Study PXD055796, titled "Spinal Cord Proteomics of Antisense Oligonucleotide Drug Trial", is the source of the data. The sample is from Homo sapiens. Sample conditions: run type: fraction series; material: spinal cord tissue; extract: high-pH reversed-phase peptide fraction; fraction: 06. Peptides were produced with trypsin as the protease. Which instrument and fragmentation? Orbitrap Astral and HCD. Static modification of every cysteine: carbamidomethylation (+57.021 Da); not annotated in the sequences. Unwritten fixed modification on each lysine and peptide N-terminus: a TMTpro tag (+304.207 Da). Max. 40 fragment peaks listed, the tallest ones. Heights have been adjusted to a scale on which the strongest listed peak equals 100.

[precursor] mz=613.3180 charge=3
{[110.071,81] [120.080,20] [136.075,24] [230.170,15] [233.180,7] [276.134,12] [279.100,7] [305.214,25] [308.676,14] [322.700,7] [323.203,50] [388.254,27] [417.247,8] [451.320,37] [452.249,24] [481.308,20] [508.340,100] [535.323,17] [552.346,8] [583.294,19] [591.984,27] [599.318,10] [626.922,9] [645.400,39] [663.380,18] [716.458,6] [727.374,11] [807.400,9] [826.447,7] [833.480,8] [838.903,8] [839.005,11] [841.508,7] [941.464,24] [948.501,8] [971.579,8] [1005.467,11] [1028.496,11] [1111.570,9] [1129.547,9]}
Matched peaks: 451.32 is y1 | 508.34 is y2 | 645.40 is y3 | 323.20 is y3^2+ | 833.48 is y5 | 417.25 is y5^2+ | 948.50 is y6 | 1111.57 is y7 | 452.25 is b1 | 599.32 is b2 | 727.37 is b3 | 1005.47 is b5 | 535.32 is b2-CH4SO | 663.38 is b3-CH4SO | 826.45 is b4-CH4SO | 941.46 is b5-CH4SO | 1028.50 is b6-CH4SO | 1129.55 is b7-CH4SO | 591.98 is parent-CH4SO^3+ | 276.13 is internal FQ | 279.10 is internal YD | 110.07 is H immonium | 120.08 is F immonium | 136.08 is Y immonium | 305.21 is intact tag
Ranking: {"M[Oxidation]FQYDSTHGK": "99%"}
PTMs: oxidation on M1 | Molecular formula: C69[13C]14H126N16[15N]4O24S | Monoisotopic mass: 1836.9326 Da | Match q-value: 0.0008 | Protein match: Glyceraldehyde-3-phosphate dehydrogenase (GAPDH, P04406) | Location: 46-55 | Protein's organism: Homo sapiens | Neutral mass: 1836.932 Da | Peptide ends: one end was not made by the enzyme | Stretches of unproven order: S6-T7